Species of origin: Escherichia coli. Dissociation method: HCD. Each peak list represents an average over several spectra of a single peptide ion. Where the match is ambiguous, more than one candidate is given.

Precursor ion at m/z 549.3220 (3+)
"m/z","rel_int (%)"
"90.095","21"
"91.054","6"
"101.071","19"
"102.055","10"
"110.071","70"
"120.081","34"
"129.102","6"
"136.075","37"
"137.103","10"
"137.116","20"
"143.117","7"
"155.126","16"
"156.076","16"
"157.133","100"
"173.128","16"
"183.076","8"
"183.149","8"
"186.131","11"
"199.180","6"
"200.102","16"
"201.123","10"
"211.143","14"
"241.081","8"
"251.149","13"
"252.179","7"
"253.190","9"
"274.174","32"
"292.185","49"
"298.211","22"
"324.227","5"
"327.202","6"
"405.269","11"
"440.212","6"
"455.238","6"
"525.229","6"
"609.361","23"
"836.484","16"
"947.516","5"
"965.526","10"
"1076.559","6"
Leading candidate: LAIALAQEGGIGFIHK[Label:13C(6)15N(2)] 90%
Modified residues: a heavy SILAC label on K16; Explained intensity: 68%; Organism: Escherichia coli; Residues the ladder does not order: L1-I3, A4-Q7, G9-I11, G12-F13
Identified fragments: a2 at 157.13 | immonium H at 110.07 | y2 at 292.19 | immonium F at 120.08 | y2-H2O at 274.17 | y5 at 609.36 | b3 at 298.21 | y1-H2O at 137.12 | immonium Q at 101.07 | y8 at 836.48 | int AQ at 200.10 | y1 at 155.13 | int IH at 251.15 | y3 at 405.27 | y9 at 965.53 | immonium E at 102.06 | y10-NH3 at 1076.56 | int GFIH at 455.24 | y9-H2O at 947.52